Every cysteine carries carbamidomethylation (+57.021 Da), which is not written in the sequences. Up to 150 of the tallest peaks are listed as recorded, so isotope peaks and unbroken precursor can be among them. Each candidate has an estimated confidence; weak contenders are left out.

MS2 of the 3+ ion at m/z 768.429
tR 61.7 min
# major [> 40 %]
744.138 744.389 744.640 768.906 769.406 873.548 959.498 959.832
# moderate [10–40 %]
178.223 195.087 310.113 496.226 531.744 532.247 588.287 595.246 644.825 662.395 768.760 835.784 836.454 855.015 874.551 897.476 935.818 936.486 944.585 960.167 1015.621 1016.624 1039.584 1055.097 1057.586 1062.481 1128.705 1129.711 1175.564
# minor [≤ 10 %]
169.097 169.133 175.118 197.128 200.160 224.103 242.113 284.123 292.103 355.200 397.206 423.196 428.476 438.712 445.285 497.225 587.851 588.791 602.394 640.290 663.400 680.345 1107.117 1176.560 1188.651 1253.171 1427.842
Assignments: 175.118 [y(1) +R], 602.394 [y(5)], 873.548 [y(8) +GIT], 944.585 [y(9) +A], 1015.621 [y(10) +A], 1128.705 [y(11) +L], 1427.842 [y(14) +DAL], 855.015 [y(17)^2+ +PAI], 1055.097 [y(21)^2+], 195.087 [b(2) +GH], 310.113 [b(3) +D], 423.196 [b(4) +L], 595.246 [b(6) +GD], 438.712 [b(9)^2+ +PAI], 496.226 [b(10)^2+ +D], 1062.481 [b(11) +A], 531.744 [b(11)^2+], 1175.564 [b(12) +L], 588.287 [b(12)^2+], 644.825 [b(13)^2+ +L], 680.345 [b(14)^2+ +A], 292.103 [b(3)-H2O], 169.097 [int PA], 284.123 [int DPA], 397.206 [int DPAI], 532.247 [b(11)^2+ iso1], 588.791 [b(12)^2+ iso1], 874.551 [y(8) iso1], 1016.624 [y(10) iso1], 1129.711 [y(11) iso1], 1176.560 [b(12) iso1]
Best candidate: GHDLGDPAIDALLAAGITTVKVR (almost certain, 99%)
Modifications: none
Formula: C101H171N29O32
Calculated mass: 2302.2645 Da
Share of listed intensity explained: 37%
Organism: Mycolicibacterium smegmatis
Residues whose order the peaks leave open: G1-H2, G5-D6, P7-I9, G16-T18, T19-V22

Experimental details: Taxon: Mycolicibacterium smegmatis. Sample conditions: material: cells; genotype: CarD-FLAG; treatment: anhydrotetracycline induction; dose: 1 ng/mL anhydrotetracycline; time: exponential phase (6 h); medium: Middlebrook 7H9 with 0.2% glycerol and 0.05% Tween 80; extract: anti-FLAG immunoprecipitation eluate. Proteolysis: trypsin. Spectra from Orbitrap Fusion Lumos, fragmentation method HCD.